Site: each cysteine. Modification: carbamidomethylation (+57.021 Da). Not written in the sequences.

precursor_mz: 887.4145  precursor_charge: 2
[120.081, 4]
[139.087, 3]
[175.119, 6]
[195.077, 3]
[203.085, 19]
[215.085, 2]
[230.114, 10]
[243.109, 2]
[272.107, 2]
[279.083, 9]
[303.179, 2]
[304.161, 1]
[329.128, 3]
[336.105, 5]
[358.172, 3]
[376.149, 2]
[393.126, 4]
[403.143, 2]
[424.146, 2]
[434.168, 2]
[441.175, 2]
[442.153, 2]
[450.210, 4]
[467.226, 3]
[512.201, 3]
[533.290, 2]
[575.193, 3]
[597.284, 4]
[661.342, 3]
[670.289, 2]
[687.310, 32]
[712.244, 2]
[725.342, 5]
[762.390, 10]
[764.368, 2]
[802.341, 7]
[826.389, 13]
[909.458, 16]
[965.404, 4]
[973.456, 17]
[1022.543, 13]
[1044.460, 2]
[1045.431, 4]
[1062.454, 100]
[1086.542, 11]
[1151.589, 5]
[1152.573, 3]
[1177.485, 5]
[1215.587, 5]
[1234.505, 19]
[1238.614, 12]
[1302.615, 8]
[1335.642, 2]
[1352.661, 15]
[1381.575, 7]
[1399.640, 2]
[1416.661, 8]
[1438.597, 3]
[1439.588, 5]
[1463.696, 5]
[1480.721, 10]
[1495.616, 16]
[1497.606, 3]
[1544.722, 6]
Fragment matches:
m/z 175.119: y1
m/z 303.179: y2
m/z 450.210: y3
m/z 597.284: y4
m/z 725.342: y5
m/z 826.389: y6
m/z 973.456: y7
m/z 1086.542: y8
m/z 1215.587: y9
m/z 1302.615: y10
m/z 1416.661: y11
m/z 1544.722: y12
m/z 230.114: b2
m/z 358.172: b3
m/z 661.342: y5-CH4SO
m/z 762.390: y6-CH4SO
m/z 909.458: y7-CH4SO
m/z 1022.543: y8-CH4SO
m/z 1151.589: y9-CH4SO
m/z 1238.614: y10-CH4SO
m/z 1352.661: y11-CH4SO
m/z 1399.640: y11-NH3
m/z 1480.721: y12-CH4SO
m/z 120.081: immonium F
Peptide candidates:
- TQQNSELFTQFM[+15.9949]QR, 99%
PTMs: oxidation on M12
Calculated mass: 1772.8152 Da
Precursor error: -0.4 ppm
Explained intensity: 39%
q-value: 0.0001
Precursor neutral mass: 1772.814 Da
Residues whose order the peaks leave open: T1-Q2

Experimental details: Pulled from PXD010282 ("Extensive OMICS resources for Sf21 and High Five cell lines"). The study covers Spodoptera frugiperda and Trichoplusia ni. Conditions of this sample: strain: High Five; material: cells; extract: tryptic peptides, high pH reversed-phase prefractionated; method: MaxQuant Andromeda peak list, HCD FTMS. Protein cleavage by trypsin. Where isotope peaks gave a fragment's charge, it was converted to its singly charged m/z.